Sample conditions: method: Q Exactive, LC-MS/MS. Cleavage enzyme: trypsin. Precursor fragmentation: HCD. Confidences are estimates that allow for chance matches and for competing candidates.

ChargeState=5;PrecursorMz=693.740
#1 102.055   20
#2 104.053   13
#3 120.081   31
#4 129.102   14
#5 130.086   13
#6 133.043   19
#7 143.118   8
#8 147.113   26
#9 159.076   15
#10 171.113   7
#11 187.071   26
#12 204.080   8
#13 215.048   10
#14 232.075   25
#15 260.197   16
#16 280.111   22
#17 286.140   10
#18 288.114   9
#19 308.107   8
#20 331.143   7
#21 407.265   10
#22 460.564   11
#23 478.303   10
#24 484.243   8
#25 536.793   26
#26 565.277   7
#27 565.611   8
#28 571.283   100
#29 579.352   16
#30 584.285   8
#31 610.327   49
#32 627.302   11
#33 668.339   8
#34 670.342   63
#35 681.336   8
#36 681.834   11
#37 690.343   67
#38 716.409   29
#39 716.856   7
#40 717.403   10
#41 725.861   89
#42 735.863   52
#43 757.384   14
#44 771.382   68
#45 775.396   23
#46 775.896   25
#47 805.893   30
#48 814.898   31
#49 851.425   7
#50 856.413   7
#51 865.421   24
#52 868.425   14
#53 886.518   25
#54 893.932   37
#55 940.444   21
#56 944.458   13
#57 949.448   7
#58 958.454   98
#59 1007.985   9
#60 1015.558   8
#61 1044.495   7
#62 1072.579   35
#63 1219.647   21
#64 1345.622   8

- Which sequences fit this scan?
  LRDADPILRC(+57.02)EMASTGEVAC(+57.02)FGEGIHTAFLK (0.99)

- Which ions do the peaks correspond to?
  102.06 -> imm(E), 104.05 -> imm(M), 120.08 -> imm(F), 129.10 -> y1-H2O, 130.09 -> y1-NH3, 133.04 -> imm(C(cam)), 143.12 -> VA-CO internal, 147.11 -> y1, 159.08 -> AS internal, 171.11 -> VA internal, 187.07 -> DA internal, 204.08 -> AC(+57.02)-CO internal, 232.08 -> AC(+57.02) internal, 260.20 -> y2, 280.11 -> C(+57.02)F-CO internal, 286.14 -> GEV internal, 308.11 -> C(+57.02)F internal, 331.14 -> VAC(+57.02) internal, 407.27 -> y3, 460.56 -> y12^3, 478.30 -> y4, 484.24 -> y13^3, 536.79 -> y10^2, 571.28 -> b5, 579.35 -> y5, 610.33 -> y11^2, 668.34 -> b6, 670.34 -> b11^2, 681.34 -> y12-H2O^2, 681.83 -> y12-NH3^2, 690.34 -> y12^2, 716.41 -> y6, 716.86 -> y13-H2O^2, 725.86 -> y13^2, 735.86 -> b12^2, 771.38 -> b13^2, 775.40 -> y14^2, 775.90 -> y14^2 isotope, 805.89 -> b14-H2O^2, 814.90 -> b14^2, 856.41 -> b15-H2O^2, 865.42 -> b15^2, 868.43 -> y16^2, 886.52 -> y8, 893.93 -> b16^2, 949.45 -> b17-H2O^2, 958.45 -> b17^2, 1007.99 -> b18^2, 1015.56 -> y9, 1072.58 -> y10, 1219.65 -> y11

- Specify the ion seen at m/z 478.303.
  m/z 478.303 is y4: the last 4 residues (AFLK), charge 1+.